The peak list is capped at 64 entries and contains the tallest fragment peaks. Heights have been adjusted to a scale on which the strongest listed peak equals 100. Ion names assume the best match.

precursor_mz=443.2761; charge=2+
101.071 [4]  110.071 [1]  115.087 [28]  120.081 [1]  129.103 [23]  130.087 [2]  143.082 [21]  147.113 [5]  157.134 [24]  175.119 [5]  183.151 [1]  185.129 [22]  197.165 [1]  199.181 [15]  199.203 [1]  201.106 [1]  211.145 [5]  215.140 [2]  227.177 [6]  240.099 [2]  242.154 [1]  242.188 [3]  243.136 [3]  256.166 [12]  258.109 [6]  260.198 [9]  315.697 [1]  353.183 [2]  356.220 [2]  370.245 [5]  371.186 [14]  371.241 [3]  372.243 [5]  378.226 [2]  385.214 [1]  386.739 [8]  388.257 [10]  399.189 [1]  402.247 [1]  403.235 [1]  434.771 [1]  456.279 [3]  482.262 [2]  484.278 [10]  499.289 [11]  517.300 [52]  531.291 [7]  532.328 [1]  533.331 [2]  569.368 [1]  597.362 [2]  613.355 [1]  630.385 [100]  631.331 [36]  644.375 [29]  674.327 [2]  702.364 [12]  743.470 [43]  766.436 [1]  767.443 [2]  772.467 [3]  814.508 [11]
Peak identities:
mz,ion
630.385,y5
517.300,y4
743.470,y6
115.087,a2
157.134,internal AI-CO
129.103,y1-H2O
185.129,internal AI
143.082,b2
199.181,internal II-CO
256.166,b3
499.289,y4-H2O
814.508,y7
388.257,y3
484.278,internal IIEQ
260.198,y2
227.177,internal II
258.109,internal EQ
147.113,y1
370.245,y3-H2O
101.071,immonium Q
243.136,internal IE
242.188,y2-H2O
356.220,internal IIE
240.099,internal EQ-H2O
130.087,y1-NH3
215.140,internal IE-CO
315.697,y5(2+)
613.355,y5-NH3
Assignment: AAIIEQLK (prob. 99%)
Modifications: none
Calculated monoisotopic mass: 884.5331 Da
Cleavages seen: 7 of 7
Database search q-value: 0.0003
Protein match: Large ribosomal subunit protein uL10 (rplJ, Q727C9)
Residues: 7-14
Protein's organism: Nitratidesulfovibrio vulgaris
Neutral mass: 884.538 Da
Order taken from the database: none

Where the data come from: Species listed for the study: Nitratidesulfovibrio vulgaris str. Hildenborough and Methanococcus maripaludis S2. Recorded for this sample: material: whole cells; medium: CCMA medium, anaerobic, 37 °C; time: stationary phase. Enzyme: trypsin. Note that the data were acquired on Orbitrap Exploris 480 with HCD fragmentation.